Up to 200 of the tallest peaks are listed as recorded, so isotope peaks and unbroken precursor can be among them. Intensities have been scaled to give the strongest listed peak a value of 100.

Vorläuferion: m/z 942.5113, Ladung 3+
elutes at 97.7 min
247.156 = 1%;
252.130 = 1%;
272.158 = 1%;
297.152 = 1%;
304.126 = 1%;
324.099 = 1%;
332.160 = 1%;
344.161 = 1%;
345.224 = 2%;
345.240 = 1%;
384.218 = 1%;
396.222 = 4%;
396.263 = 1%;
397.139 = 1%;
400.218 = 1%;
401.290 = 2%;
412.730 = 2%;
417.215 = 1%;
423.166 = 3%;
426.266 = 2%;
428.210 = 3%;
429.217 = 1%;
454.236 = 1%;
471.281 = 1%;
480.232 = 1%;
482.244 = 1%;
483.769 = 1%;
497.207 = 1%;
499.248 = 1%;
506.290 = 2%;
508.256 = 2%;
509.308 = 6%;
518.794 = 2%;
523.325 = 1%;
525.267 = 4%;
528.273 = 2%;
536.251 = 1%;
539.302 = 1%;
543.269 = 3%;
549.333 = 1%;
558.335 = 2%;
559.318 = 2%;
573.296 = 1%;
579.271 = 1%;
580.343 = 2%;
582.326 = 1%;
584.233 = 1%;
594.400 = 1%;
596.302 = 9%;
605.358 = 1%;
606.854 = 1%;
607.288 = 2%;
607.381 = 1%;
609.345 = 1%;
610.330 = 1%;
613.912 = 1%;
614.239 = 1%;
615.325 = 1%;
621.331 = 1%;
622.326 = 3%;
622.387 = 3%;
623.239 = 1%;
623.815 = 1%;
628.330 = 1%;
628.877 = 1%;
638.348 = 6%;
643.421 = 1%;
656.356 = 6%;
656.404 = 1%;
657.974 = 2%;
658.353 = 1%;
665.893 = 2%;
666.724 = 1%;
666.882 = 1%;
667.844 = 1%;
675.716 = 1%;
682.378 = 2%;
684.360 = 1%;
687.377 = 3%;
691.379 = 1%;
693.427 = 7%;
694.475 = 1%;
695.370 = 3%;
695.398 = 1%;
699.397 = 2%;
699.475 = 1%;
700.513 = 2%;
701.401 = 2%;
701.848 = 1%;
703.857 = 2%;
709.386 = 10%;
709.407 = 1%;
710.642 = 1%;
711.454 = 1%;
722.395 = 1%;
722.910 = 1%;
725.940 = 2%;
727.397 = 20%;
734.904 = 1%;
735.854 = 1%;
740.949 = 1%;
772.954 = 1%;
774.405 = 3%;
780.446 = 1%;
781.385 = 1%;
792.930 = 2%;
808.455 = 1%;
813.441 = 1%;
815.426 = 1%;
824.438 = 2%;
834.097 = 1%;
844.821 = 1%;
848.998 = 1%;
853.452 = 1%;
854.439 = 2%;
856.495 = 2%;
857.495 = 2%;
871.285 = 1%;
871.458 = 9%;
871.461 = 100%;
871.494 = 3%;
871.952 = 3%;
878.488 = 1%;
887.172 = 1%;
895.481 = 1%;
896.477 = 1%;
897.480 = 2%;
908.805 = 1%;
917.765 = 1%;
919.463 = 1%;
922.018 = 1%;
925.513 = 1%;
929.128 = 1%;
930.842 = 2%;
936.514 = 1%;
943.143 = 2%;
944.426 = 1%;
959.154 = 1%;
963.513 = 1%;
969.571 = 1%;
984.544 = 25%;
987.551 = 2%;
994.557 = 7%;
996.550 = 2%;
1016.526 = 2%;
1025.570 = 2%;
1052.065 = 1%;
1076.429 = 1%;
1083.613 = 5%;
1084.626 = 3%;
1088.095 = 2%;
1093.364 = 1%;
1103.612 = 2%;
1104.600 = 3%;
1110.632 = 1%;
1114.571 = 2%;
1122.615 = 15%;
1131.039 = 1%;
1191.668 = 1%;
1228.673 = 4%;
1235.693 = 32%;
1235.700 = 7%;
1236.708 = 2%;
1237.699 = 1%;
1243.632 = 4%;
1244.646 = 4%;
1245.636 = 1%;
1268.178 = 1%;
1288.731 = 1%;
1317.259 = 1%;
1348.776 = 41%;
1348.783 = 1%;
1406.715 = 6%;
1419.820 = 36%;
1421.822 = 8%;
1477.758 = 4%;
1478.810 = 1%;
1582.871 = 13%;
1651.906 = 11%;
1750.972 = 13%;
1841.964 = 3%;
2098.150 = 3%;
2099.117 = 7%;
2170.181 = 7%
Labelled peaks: y3 +VAR = 345.224, y5 +NV = 558.335, y6 +E = 687.377, y7 +S = 774.405, y8 +P = 871.461, y9 +L = 984.544, y10 +V = 1083.613, y11 +C(cam) = 1243.632, y11^2 = 622.326, y12 +Y = 1406.715, y12^2 = 703.857, y13 +A = 1477.758, y19 = 2099.117, y20 +A = 2170.181, b6 = 543.269, b7 +L = 656.356, b8 +A = 727.397, b9 +P = 824.438, b10 +A = 895.481, b11 +V = 994.557, b12 +Q = 1122.615, b13 +I = 1235.700, b14 +L = 1348.776, b15 +A = 1419.820, b16 +Y = 1582.871, b18 +C(cam)V = 1841.964, y8-H2O = 853.452, y8-NH3 = 854.439, y9-H2O^2 = 483.769, b6-H2O = 525.267, b7-H2O = 638.348, b8-H2O = 709.386, b12-H2O = 1104.600, a8 = 699.397, precursor-H2O^3 = 936.514, internal-YC(cam) = 324.099, internal-PAVQ = 396.222, internal-YC(cam)V = 423.166, internal-PAVQI = 509.308, internal-YC(cam)VL = 536.251, internal-PAVQIL = 622.387, b10 isotope = 896.477, y10 isotope = 1084.626, b13 isotope = 1236.708, y11 isotope = 1244.646
Candidate: LSVGADLAPAVQILAYC(cam)VLPSENVVAR, 99%
Modified residues: carbamidomethylation on C17
Precursor mass error: -1.3 ppm
Explained intensity: 59%
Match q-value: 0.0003
Measured neutral mass: 2824.512 Da
Order not shown by the fragments: L1-D6, N23-V24, V25-R27

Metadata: Digestion: trypsin. Note that the instrument was timsTOF Pro.